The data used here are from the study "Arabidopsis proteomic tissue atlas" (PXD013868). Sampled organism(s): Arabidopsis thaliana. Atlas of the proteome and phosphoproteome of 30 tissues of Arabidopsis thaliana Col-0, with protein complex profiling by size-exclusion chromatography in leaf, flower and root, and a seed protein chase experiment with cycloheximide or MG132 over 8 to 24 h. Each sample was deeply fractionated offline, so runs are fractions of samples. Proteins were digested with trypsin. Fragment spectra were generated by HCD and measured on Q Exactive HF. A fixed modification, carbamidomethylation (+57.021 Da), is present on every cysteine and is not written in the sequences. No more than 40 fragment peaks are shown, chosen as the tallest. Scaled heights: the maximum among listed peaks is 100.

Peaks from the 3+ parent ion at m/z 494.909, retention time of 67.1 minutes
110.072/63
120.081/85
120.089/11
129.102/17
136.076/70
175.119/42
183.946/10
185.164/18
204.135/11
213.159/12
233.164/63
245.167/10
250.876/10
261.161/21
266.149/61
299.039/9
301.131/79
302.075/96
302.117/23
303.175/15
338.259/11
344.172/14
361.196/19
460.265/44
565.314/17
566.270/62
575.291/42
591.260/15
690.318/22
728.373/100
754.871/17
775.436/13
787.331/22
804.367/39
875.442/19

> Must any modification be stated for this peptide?
None.

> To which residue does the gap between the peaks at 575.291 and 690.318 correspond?
The match is aspartate (D): gap 115.027, residue mass 115.027.

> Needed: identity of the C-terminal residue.
Residue: arginine (R).

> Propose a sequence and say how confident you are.
HYPPALNDDVWR
Conf.: 99%

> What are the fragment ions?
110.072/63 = imm. H
120.081/85 = unassigned
120.089/11 = unassigned
129.102/17 = unassigned
136.076/70 = imm. Y
175.119/42 = y1
183.946/10 = unassigned
185.164/18 = unassigned
204.135/11 = unassigned
213.159/12 = unassigned
233.164/63 = unassigned
245.167/10 = unassigned
250.876/10 = unassigned
261.161/21 = unassigned
266.149/61 = int(PPA)
299.039/9 = unassigned
301.131/79 = b2
302.075/96 = unassigned
302.117/23 = unassigned
303.175/15 = unassigned
338.259/11 = unassigned
344.172/14 = y2-NH3
361.196/19 = y2
460.265/44 = y3
565.314/17 = unassigned
566.270/62 = b5
575.291/42 = y4
591.260/15 = unassigned
690.318/22 = y5
728.373/100 = unassigned
754.871/17 = unassigned
775.436/13 = unassigned
787.331/22 = y6-NH3
804.367/39 = y6
875.442/19 = unassigned

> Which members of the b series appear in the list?
b2 and b5.

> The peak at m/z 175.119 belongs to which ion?
The peak at m/z 175.119 is assigned to y1, which represents the last residue (R), charge 1+.

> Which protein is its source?
Calmodulin-binding protein 60 B (CBP60B, Q9FKL6), residues 249 to 260; it is shared, with other genes numbering 2.